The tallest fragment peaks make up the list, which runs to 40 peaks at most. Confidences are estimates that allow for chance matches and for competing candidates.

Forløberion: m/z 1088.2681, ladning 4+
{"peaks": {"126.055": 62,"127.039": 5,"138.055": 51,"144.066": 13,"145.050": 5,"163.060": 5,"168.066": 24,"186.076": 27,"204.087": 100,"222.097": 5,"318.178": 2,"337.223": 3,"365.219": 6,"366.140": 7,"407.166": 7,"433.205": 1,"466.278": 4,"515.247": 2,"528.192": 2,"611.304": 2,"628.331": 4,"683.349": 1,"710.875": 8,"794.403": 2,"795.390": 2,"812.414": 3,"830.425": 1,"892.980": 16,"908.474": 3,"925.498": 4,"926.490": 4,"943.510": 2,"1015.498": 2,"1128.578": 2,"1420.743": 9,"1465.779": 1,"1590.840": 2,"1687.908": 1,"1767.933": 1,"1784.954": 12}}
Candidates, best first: unknown
Precursor neutral mass: 4349.043 Da

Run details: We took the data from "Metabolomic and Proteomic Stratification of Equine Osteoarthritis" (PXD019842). Source species: Equus caballus. Recorded for this sample: material: synovial fluid; extract: ProteoMiner depleted. Digestion protease: trypsin. The mass spectrometer used for acquisition was Q Exactive.